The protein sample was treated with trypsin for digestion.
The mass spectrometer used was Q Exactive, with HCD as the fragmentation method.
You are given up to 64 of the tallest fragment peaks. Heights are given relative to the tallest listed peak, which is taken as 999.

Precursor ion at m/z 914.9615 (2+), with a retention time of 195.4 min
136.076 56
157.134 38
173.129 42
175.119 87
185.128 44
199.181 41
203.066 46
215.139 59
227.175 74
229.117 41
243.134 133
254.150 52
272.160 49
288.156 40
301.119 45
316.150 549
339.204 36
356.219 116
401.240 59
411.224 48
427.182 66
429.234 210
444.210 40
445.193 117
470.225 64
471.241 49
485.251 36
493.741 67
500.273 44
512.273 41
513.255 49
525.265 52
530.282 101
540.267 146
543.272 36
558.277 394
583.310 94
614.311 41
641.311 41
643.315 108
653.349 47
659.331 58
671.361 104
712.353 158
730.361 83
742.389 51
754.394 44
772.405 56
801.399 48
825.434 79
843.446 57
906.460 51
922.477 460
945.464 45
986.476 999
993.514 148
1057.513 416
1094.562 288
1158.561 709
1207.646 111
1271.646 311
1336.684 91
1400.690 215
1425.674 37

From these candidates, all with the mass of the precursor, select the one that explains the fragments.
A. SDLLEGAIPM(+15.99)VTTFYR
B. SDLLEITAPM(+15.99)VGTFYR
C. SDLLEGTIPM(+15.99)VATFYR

B. Number of matched b and y ions: 8 for A, 17 for B and 8 for C.

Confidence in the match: 0.99
Assignments: y1 +R 175.119; y3 +FY 485.251; y5 +GT 643.315; y6 +V 742.389; y8 +PM(+15.99) 986.476; y8++ 493.741; y9 +A 1057.513; y10 +T 1158.561; y11 +I 1271.646; y12 +E 1400.690; b2 +SD 203.066; b3 +L 316.150; b4 +L 429.234; b5 +E 558.277; b6 +I 671.361; b7 +T 772.405; b8 +A 843.446; y8-CH4SO 922.477; y9-CH4SO 993.514; y10-CH4SO 1094.562; y11-CH4SO 1207.646; y12-CH4SO 1336.684; b4-H2O 411.224; b5-H2O 540.267; b6-H2O 653.349; b7-H2O 754.394; b8-H2O 825.434; a3 288.156; a4 401.240; a5 530.282; int LL-CO 199.181; int IT 215.139; int LL 227.175; int DL 229.117; int LE 243.134; int LLE 356.219; imm. Y 136.076